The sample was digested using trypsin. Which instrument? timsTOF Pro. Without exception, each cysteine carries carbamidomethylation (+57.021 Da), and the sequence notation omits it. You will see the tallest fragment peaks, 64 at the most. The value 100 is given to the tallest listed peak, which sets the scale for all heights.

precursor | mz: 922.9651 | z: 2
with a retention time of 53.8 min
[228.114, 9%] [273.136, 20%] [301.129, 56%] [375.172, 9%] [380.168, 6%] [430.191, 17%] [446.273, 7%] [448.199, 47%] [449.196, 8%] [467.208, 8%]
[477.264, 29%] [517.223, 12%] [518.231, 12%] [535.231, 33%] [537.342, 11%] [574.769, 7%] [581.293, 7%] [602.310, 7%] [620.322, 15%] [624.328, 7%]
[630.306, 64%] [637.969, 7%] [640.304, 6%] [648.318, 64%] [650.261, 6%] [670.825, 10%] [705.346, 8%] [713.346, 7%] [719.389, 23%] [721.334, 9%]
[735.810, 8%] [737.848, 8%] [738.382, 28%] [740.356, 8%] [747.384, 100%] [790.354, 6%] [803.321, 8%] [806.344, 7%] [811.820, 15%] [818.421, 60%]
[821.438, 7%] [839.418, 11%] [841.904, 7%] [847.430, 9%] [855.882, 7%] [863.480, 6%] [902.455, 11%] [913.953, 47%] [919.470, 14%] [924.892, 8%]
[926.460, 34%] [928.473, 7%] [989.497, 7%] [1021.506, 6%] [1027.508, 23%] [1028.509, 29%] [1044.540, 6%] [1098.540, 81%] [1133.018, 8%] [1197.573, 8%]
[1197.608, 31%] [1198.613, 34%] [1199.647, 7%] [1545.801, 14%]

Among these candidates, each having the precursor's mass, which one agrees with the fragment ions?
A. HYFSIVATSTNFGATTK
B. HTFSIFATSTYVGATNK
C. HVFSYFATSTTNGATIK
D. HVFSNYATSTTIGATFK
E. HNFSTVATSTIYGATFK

The answer is HYFSIVATSTNFGATTK, option A.

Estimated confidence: 99%
Annotated peaks:
747.384  b6
1098.540  y11
630.306  b5-H2O
648.318  b5
818.421  b7
301.129  b2
913.953  p-H2O(2+)
448.199  b3
1198.613  y12 isotope
926.460  y9
535.231  b4
1197.608  y12
477.264  y5
1028.509  y10 isotope
738.382  y7
1027.508  y10
719.389  a6
273.136  a2
430.191  b3-H2O
620.322  a5
919.470  b8
517.223  b4-H2O
839.418  y8
740.356  b14-NH3(2+)
713.346  b13(2+)